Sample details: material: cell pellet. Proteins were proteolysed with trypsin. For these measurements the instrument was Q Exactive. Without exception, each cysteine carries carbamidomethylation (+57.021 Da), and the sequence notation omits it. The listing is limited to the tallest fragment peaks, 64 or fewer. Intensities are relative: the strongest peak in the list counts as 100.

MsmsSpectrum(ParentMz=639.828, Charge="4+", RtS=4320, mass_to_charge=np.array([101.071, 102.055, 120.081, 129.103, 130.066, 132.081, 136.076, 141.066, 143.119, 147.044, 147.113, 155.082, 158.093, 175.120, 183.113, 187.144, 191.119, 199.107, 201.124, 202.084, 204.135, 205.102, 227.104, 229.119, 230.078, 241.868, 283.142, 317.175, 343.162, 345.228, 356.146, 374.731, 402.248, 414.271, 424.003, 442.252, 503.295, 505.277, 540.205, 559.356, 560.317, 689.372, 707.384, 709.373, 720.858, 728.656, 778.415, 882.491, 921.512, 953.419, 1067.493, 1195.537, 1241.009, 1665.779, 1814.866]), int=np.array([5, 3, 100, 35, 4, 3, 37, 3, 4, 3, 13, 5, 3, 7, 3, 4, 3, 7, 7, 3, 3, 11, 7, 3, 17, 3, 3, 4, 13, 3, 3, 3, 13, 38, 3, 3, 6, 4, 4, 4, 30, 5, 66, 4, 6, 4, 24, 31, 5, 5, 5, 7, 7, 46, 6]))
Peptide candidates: {"NDLKELEDRFYQNLAFGTGGLR": 0.90}
Chemical formula: C113H174N32O36
Share of listed intensity explained: 60%
Bonds covered: 10 of 21
Measured neutral mass: 2555.283 Da
Order not shown by the fragments: N1-D2, K4-N13, G20-L21
Assignments:
120.081 → immonium F
707.384 → y7
1665.779 → b13
136.076 → immonium Y
560.317 → y6
778.415 → y8
230.078 → b2
343.162 → b3
402.248 → y4
175.120 → y1
201.124 → internal DL-CO
503.295 → y5
101.071 → immonium Q
689.372 → y7-H2O
229.119 → internal DL
102.055 → immonium E
345.228 → y3
158.093 → y1-NH3
202.084 → a2